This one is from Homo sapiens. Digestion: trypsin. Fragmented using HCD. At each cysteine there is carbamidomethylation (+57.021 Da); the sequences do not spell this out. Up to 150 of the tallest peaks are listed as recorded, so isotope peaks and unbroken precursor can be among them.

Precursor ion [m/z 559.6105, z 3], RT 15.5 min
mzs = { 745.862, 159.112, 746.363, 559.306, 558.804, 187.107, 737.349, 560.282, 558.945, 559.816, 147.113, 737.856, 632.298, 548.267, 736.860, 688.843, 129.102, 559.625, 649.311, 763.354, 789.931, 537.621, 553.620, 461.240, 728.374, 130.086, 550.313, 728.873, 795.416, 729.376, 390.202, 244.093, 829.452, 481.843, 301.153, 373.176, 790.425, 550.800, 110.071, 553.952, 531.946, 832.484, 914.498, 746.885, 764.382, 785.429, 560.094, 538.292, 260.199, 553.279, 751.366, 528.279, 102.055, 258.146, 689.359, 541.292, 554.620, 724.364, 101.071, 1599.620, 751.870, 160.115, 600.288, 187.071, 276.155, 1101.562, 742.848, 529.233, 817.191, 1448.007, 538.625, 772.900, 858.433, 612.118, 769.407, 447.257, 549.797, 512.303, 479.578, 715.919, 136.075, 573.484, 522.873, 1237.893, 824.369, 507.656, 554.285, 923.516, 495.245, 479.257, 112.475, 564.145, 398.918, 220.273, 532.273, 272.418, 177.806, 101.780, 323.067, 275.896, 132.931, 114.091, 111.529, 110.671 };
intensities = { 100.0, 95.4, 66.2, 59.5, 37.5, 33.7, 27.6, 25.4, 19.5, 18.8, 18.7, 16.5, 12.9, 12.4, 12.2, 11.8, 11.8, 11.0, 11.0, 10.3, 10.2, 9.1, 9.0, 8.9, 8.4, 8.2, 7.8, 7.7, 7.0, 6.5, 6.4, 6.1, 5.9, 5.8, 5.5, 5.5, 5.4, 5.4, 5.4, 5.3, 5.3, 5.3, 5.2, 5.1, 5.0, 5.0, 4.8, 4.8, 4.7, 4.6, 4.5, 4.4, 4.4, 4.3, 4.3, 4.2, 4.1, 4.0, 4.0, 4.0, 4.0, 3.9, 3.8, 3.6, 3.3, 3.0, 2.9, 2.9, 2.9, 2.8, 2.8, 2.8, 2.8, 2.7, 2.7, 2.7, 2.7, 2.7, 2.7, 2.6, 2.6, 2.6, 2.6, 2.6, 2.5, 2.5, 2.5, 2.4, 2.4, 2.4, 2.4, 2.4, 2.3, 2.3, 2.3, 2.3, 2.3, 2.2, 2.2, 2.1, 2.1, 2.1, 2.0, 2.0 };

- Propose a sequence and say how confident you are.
  SVNLRQSENTSANEK
Probability: 99%

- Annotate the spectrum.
  * 745.86 = y13^2
* 159.11 = a2
* 746.36 = y13^2 isotope
* 187.11 = b2
* 737.35 = y13-NH3^2
* 147.11 = y1
* 737.86 = y13-NH3^2 isotope
* 632.30 = y11^2
* 548.27 = y5
* 736.86 = y13-H2O^2
* 688.84 = y12^2
* 129.10 = y1-H2O
* 649.31 = y6
* 763.35 = y7
* 461.24 = y4
* 130.09 = y1-NH3
* 390.20 = y3
* 244.09 = int(EN)
* 301.15 = b3
* 373.18 = y3-NH3
* 785.43 = b7
* 102.06 = imm E
* 258.15 = y2-H2O
* 101.07 = imm Q
* 160.12 = a2 isotope
* 600.29 = b11-NH3^2
* 276.16 = y2

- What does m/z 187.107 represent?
  m/z 187.107 = b2; the first 2 residues (SV), charge 1+.

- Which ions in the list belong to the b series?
  b2, b3 and b7.